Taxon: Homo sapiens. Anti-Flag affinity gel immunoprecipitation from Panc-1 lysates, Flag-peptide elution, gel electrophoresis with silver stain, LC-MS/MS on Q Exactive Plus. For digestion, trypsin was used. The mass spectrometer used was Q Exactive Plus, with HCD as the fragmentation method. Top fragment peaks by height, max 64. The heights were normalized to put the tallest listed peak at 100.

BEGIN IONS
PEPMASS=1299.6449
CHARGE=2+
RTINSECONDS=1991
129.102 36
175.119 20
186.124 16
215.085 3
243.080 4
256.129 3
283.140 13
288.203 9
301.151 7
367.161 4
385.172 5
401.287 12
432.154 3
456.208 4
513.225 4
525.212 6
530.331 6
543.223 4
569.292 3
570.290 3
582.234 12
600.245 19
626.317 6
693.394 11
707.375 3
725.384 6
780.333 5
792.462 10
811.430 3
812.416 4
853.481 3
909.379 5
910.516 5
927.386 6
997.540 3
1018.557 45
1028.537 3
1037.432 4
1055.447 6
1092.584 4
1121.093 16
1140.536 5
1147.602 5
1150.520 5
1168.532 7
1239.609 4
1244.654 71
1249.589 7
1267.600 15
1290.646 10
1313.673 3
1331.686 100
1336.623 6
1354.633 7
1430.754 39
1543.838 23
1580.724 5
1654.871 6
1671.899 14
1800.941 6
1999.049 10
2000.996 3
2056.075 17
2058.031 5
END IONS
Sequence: C(pyrocam)VDGKGPTEQLVSPEPEVYEILR
Probability correct: 0.75
Measured neutral mass: 2597.275 Da
Assignments: 1331.686 is y11, 1244.654 is y10, 1018.557 is y8, 1430.754 is y12, 1543.838 is y13, 175.119 is y1, 600.245 is b6, 2056.075 is y18, 1121.093 is y20²⁺, 186.124 is GK internal, 1267.600 is b12, 1671.899 is y14, 582.234 is b6-H2O, 401.287 is y3, 693.394 is y5, 1999.049 is y17, 1290.646 is precursor-H2O²⁺, 792.462 is y6, 288.203 is y2, 301.151 is DGK internal, 1168.532 is b11, 1249.589 is b12-H2O, 1354.633 is b13, 927.386 is b9, 525.212 is b5-H2O, 1800.941 is y15, 530.331 is y4, 1055.447 is b10, 1654.871 is y14-NH3, 1336.623 is b13-H2O, 909.379 is b9-H2O, 1150.520 is b11-H2O, 385.172 is GPTE internal, 1580.724 is b15, 1140.536 is a11, 780.333 is b8-H2O, 1147.602 is y9, 243.080 is b2, 1239.609 is a12, 1092.584 is y19²⁺, 543.223 is b5, 456.208 is PTEQ internal, 1037.432 is b10-H2O, 256.129 is GPT internal, 569.292 is PTEQL internal, 1313.673 is y11-H2O, 215.085 is a2, 1028.537 is y18²⁺